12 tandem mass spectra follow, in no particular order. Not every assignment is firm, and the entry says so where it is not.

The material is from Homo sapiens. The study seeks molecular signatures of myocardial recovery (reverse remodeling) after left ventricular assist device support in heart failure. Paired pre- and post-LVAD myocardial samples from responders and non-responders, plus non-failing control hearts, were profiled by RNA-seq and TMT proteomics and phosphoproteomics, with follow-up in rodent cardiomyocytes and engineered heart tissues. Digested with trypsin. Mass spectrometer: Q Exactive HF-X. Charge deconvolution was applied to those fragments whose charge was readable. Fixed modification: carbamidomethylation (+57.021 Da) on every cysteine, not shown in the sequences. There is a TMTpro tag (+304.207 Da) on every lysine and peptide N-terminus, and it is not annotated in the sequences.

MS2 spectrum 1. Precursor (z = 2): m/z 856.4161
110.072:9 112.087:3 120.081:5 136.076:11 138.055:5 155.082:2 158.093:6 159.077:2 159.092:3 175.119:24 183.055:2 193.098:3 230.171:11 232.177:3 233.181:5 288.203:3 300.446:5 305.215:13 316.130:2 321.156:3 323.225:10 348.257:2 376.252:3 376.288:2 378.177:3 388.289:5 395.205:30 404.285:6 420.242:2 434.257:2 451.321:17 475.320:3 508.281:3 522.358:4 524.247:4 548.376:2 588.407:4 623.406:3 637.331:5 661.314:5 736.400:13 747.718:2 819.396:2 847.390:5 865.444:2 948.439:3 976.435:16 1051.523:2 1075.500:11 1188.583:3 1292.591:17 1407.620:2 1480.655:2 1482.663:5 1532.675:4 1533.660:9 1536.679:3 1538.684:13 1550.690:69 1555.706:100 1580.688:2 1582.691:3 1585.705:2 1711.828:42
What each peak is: imm R-NH3 (112.087) | imm Y (136.076) | y1-NH3 (158.093) | imm W (159.092) | y1 (175.119) | tag ion (305.215) | y2-NH3 (321.156) | y3-NH3 (378.177) | y3 (395.205) | b1 (420.242) | y4 (524.247) | y5 (637.331) | b4 (661.314) | y6 (736.400) | a5 (819.396) | b5 (847.390) | y7 (865.444) | a6 (948.439) | b6 (976.435) | y8 (1051.523) | b7 (1075.500) | b8 (1188.583) | y11 (1292.591) | prec (1711.828)
Sequence: DD[Dehydrated]GSWEVIEGYR, 55% or DDGS[Dehydrated]WEVIEGYR, 30%
Observed mass: 1710.818 Da

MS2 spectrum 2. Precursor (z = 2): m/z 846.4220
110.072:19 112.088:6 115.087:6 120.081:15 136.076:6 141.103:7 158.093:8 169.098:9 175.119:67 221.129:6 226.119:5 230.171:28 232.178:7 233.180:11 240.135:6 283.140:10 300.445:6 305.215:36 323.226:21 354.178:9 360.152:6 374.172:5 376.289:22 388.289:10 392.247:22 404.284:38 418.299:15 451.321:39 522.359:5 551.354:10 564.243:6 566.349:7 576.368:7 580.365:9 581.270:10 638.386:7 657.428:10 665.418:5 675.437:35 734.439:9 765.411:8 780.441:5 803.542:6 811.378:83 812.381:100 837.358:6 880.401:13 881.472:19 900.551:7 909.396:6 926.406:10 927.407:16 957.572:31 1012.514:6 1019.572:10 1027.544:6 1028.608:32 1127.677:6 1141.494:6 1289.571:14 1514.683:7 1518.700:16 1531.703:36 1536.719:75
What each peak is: imm R-NH3 (112.088) | imm F (120.081) | y1-NH3 (158.093) | y1 (175.119) | tag ion (305.215) | y3-NH3 (360.152) | a1 (376.289) | b1 (404.284) | b2 (551.354) | y5-NH3 (564.243) | y5 (581.270) | b3 (638.386) | y7 (811.378) | b5 (881.472) | y8 (926.406) | b6 (1012.514) | y10 (1141.494)
Sequence: VFSQN[Deamidated]MVGFSDR, 98%
Theoretical neutral mass: 1690.8309 Da | From protein: Myosin-binding protein C, cardiac-type (MYBPC3, Q14896) | Location: 1139-1150 | Observed mass: 1690.829 Da

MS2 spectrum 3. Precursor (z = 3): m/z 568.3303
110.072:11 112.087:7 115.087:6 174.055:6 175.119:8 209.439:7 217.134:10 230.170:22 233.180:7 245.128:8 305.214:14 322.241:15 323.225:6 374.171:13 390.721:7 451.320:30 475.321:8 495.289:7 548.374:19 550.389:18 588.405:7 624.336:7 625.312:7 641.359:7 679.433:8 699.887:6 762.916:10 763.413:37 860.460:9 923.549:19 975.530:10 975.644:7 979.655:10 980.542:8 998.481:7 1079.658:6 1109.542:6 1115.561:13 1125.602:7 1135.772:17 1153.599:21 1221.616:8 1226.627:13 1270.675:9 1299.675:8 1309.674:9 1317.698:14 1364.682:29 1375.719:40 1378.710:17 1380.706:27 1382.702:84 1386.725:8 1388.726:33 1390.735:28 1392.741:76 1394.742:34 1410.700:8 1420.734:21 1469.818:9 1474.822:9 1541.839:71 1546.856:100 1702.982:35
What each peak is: imm R-NH3 (112.087) | tag ion (305.214) | b3++ (390.721) | y1 (451.320) | b1 (495.289) | y2 (550.389) | b2 (624.336) | y3 (679.433) | b3-NH3 (763.413) | b4-NH3 (860.460) | y5 (923.549) | y6 (1079.658) | a6 (1125.602) | b6 (1153.599) | prec (1702.982)
Sequence: W[Trp->Kynurenin]ERPFEVK, 40%
Observed mass: 1701.969 Da

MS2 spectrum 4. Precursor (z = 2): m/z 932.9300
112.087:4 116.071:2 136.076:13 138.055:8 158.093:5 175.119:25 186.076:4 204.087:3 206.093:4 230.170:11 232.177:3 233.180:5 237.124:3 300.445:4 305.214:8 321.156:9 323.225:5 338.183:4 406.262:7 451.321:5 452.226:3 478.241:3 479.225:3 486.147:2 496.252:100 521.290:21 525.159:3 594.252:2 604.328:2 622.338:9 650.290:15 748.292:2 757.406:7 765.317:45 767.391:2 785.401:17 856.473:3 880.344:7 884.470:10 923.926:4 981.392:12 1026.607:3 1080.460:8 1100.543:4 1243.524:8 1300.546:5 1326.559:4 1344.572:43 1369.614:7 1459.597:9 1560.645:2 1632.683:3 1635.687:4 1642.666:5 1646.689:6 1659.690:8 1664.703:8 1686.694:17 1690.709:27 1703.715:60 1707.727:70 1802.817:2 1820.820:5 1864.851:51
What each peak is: imm R-NH3 (112.087) | imm Y (136.076) | y1-NH3 (158.093) | y1 (175.119) | tag ion (305.214) | y2-NH3 (321.156) | y2 (338.183) | b1 (406.262) | y4-H2O (478.241) | y4-NH3 (479.225) | y4 (496.252) | b2 (521.290) | y5-NH3 (594.252) | b3-H2O (604.328) | b3 (622.338) | y6-H2O (650.290) | y7-NH3 (748.292) | a4 (757.406) | y7 (765.317) | b4-H2O (767.391) | b4 (785.401) | a5 (856.473) | y8 (880.344) | b5 (884.470) | prec-H2O++ (923.926) | y9 (981.392) | y10 (1080.460) | b7 (1100.543) | y11 (1243.524) | y12-H2O (1326.559) | y12 (1344.572) | b10 (1369.614) | y13 (1459.597) | prec (1864.851)
Sequence: TDTYVTDN[Ammonia-loss]GDGTYR, 70%
Observed mass: 1863.845 Da

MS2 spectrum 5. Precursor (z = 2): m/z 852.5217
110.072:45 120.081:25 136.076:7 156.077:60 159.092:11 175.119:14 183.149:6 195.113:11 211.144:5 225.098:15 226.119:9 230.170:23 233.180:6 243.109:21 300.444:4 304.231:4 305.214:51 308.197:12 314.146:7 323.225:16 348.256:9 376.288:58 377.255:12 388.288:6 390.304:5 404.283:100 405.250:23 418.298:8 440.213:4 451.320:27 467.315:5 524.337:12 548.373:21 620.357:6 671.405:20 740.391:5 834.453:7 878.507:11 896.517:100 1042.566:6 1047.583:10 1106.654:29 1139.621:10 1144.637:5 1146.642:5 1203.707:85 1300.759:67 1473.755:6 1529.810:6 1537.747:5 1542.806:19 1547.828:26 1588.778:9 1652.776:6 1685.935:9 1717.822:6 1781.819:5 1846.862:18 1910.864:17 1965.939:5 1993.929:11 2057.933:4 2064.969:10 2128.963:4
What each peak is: no ion series assigned
Sequence: no reliable match
Observed mass: 1703.029 Da

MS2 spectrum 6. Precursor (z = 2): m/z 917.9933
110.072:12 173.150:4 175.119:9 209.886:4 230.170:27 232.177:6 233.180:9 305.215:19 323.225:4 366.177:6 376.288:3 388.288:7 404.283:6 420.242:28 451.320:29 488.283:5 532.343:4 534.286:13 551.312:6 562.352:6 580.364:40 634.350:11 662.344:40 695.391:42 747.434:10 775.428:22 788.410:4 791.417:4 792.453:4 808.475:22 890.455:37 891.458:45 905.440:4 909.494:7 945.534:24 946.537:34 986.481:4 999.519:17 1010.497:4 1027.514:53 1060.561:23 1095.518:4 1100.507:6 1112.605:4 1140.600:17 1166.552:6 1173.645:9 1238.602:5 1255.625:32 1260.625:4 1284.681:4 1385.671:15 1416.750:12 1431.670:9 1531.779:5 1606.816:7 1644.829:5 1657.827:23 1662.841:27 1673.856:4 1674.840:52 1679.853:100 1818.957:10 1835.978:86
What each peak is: imm H (110.072) | tag ion (305.215) | int(IDH) (366.177) | b1 (420.242) | y1 (451.320) | b2 (534.286) | y2-H2O (562.352) | y2 (580.364) | a3 (634.350) | b3 (662.344) | y3 (695.391) | a4 (747.434) | b4 (775.428) | y4 (808.475) | b5 (890.455) | y5 (945.534) | a6 (999.519) | b6-NH3 (1010.497) | b6 (1027.514) | y6 (1060.561) | a7 (1112.605) | b7 (1140.600) | y7 (1173.645) | b8-NH3 (1238.602) | b8 (1255.625) | y8-NH3 (1284.681)
Sequence: N[Deamidated]NQIDHIDEK, 95%
Theoretical neutral mass: 1833.9718 Da | From protein: Lumican (LUM, P51884) | Location: 75-84 | Observed mass: 1833.972 Da

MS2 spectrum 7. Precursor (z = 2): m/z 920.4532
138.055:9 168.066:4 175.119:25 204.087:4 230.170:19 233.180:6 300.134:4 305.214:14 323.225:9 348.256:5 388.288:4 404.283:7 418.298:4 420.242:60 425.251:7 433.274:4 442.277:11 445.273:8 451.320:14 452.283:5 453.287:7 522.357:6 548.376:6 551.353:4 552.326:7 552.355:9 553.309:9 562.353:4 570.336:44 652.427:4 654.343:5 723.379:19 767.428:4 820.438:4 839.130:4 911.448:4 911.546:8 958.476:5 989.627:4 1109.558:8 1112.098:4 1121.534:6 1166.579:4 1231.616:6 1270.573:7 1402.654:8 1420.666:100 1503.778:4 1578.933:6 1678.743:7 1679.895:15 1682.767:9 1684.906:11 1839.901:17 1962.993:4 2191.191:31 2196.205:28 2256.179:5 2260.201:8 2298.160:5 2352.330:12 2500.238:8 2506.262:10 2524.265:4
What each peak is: y1 (175.119) | int(PW[Oxidation]) (300.134) | tag ion (305.214) | b1 (420.242) | y4-NH3 (425.251) | y4 (442.277) | y5-NH3 (553.309) | y5 (570.336) | prec-H2O++ (911.448) | y8 (958.476) | y9 (1121.534) | b7 (1270.573) | y11-H2O (1402.654) | y11 (1420.666) | prec (1839.901)
Sequence: DPW[Oxidation]YSWDQPGLR, 55% or DP[Oxidation]WYSWDQPGLR, 20%
Observed mass: 1838.892 Da

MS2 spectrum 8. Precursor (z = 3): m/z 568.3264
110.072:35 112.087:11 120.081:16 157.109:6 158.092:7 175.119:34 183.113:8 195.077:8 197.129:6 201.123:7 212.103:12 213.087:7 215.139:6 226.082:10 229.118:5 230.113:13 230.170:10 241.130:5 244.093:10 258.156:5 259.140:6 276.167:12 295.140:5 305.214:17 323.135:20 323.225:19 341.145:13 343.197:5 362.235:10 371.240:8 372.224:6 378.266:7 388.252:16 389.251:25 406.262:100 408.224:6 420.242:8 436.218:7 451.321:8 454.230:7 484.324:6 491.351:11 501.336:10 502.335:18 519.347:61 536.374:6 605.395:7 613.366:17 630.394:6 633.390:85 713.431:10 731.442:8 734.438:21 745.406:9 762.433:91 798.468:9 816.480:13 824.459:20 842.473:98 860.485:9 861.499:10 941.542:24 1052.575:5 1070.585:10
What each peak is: imm R-NH3 (112.087) | y1-H2O (157.109) | y1-NH3 (158.092) | y1 (175.119) | int(E[Dehydrated]T-H2O) (195.077) | int(LT-H2O) (197.129) | int(EV-CO) (201.123) | int(TQ-H2O) (212.103) | int(E[Dehydrated]T) (213.087) | int(LT) (215.139) | int(NE-H2O) (226.082) | int(EV) (229.118) | int(TQ) (230.113) | int(NE) (244.093) | y2-H2O (258.156) | y2-NH3 (259.140) | y2 (276.167) | tag ion (305.214) | int(E[Dehydrated]TQ-H2O) (323.135) | int(E[Dehydrated]TQ) (341.145) | int(TQI) (343.197) | y3-H2O (371.240) | y3-NH3 (372.224) | a1 (378.266) | y3 (389.251) | b1 (406.262) | int(E[Dehydrated]TQI) (454.230) | y4-H2O (484.324) | a2 (491.351) | b2-H2O (501.336) | y4 (502.335) | b2 (519.347) | a3 (605.395) | y5-NH3 (613.366) | y5 (630.394) | b3 (633.390) | y6-H2O (713.431) | y6 (731.442) | a4 (734.438) | b4-NH3 (745.406) | b4 (762.433) | y7-H2O (824.459) | y7 (842.473) | b5 (861.499) | y8 (941.542) | y9-H2O (1052.575) | y9 (1070.585)
Sequence: TINEVE[Dehydrated]TQILTR, 80% or TINEVET[Dehydrated]QILTR, 10%
From protein: Alpha-actinin-2 (ACTN2, P35609) | Location: 734-745 | Observed mass: 1701.957 Da

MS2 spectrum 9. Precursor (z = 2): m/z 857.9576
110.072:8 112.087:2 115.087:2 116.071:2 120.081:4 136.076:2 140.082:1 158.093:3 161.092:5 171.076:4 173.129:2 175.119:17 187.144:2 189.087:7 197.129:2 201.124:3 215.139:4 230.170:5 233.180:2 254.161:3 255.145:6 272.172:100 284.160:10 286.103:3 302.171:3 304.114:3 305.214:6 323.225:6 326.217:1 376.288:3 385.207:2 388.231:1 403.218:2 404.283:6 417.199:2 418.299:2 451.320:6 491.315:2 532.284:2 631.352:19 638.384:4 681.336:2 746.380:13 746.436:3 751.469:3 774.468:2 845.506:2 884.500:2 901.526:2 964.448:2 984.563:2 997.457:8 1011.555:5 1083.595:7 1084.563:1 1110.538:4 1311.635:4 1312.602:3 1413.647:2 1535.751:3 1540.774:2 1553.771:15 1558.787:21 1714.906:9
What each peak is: imm R-NH3 (112.087) | imm F (120.081) | y1-NH3 (158.093) | y1 (175.119) | tag ion (305.214) | a1 (376.288) | y4 (388.231) | b1 (404.283) | b2 (491.315) | y6 (532.284) | y7 (631.352) | b3 (638.384) | y8 (746.380) | b4 (751.469) | y9 (964.448) | b6 (1084.563) | y12 (1311.635) | prec (1714.906)
Sequence: VSFLW[Dioxidation]DVGSGVGR, 90%
Theoretical neutral mass: 1713.9011 Da | From protein: Laminin subunit alpha-2 (LAMA2, P24043) | Location: 2204-2216 | Observed mass: 1713.901 Da

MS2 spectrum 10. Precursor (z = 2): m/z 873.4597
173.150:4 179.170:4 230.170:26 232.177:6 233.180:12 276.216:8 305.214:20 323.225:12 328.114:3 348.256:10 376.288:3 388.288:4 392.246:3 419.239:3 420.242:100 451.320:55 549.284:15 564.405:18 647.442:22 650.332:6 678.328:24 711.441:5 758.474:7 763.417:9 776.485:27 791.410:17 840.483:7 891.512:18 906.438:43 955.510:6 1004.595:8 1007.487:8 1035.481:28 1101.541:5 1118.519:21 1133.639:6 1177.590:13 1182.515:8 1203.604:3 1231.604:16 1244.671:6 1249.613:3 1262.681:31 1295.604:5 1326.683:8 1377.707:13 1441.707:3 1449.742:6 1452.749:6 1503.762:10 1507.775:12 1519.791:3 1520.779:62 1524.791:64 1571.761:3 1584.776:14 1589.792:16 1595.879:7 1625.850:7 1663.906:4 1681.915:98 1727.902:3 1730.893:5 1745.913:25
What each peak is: tag ion (305.214) | a1 (392.246) | b1 (420.242) | y1 (451.320) | b2 (549.284) | y2 (564.405) | y3-CH4SO (647.442) | a3 (650.332) | b3 (678.328) | y3 (711.441) | a4 (763.417) | y4-CH4SO (776.485) | b4 (791.410) | y4 (840.483) | y5-CH4SO (891.512) | b5 (906.438) | y5 (955.510) | y6-CH4SO (1004.595) | a6 (1007.487) | b6 (1035.481) | b7-CH4SO (1118.519) | y7-CH4SO (1133.639) | b7 (1182.515) | b8-CH4SO (1231.604) | y8-CH4SO (1262.681) | b8 (1295.604) | y8 (1326.683) | prec (1745.913)
Sequence: N[Deamidated]EEIDEM[Oxidation]IK, 99%
Theoretical neutral mass: 1744.9050 Da | From protein: Myosin regulatory light chain 2, ventricular/cardiac muscle isoform (MYL2, P10916) | Location: 63-71 | Observed mass: 1744.905 Da

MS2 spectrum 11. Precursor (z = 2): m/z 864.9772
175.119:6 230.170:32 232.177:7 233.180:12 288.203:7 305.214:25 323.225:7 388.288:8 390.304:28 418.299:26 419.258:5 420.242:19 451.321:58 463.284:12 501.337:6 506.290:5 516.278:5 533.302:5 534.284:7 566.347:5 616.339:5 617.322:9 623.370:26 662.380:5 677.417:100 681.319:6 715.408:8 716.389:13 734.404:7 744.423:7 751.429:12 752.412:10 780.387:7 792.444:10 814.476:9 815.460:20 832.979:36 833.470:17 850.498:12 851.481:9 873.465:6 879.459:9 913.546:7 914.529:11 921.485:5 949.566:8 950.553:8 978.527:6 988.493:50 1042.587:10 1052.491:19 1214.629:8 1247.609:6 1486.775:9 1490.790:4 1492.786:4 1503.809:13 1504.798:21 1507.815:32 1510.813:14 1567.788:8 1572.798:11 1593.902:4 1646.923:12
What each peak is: tag ion (305.214) | b1 (420.242) | y1 (451.321) | a2 (506.290) | b2-H2O (516.278) | b2 (534.284) | y2 (566.347) | b3-CH4SO (617.322) | y3 (623.370) | b3 (681.319) | b4-CH4SO (716.389) | y4-NH3 (734.404) | y4 (751.429) | b4 (780.387) | b5-CH4SO (815.460) | prec-CH4SO++ (832.979) | y5-NH3 (833.470) | y5 (850.498) | b5 (879.459) | b6-CH4SO (914.529) | y6 (949.566) | b6 (978.527) | b7-CH4SO (1042.587) | b9-CH4SO (1214.629)
Sequence: N[Deamidated]NM[Oxidation]VVVQGDK, 80% or NN[Deamidated]M[Oxidation]VVVQGDK, 15%
From protein: Titin (TTN, Q8WZ42) | Location: 13874-13883 | Observed mass: 1727.940 Da

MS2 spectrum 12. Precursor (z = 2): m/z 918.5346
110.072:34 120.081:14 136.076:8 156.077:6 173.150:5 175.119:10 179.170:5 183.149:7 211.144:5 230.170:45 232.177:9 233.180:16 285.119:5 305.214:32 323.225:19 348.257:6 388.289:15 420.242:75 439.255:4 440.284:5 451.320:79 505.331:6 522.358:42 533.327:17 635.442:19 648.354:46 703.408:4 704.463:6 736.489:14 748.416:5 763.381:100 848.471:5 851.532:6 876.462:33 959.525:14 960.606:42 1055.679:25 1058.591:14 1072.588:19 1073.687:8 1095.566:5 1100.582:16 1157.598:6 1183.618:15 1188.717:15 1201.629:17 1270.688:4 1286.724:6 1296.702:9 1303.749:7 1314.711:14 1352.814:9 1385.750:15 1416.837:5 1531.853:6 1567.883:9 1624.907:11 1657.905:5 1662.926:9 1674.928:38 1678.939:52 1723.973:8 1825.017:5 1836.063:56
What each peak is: tag ion (305.214) | b1 (420.242) | int(LE[Dehydrated]LT) (439.255) | y1 (451.320) | a2 (505.331) | y2 (522.358) | b2 (533.327) | y3 (635.442) | b3 (648.354) | y4 (736.489) | b4 (763.381) | a5 (848.471) | b5 (876.462) | y6 (960.606) | y7-H2O (1055.679) | a7 (1072.588) | y7 (1073.687) | b7 (1100.582) | b8-H2O (1183.618) | y8 (1188.717) | b8 (1201.629) | y9-NH3 (1286.724) | b9-H2O (1296.702) | y9 (1303.749) | b9 (1314.711) | b10 (1385.750) | y10 (1416.837) | prec (1836.063)
Sequence: DIDDLE[Dehydrated]LTLAK, 90%
Theoretical neutral mass: 1835.0537 Da | Observed mass: 1835.055 Da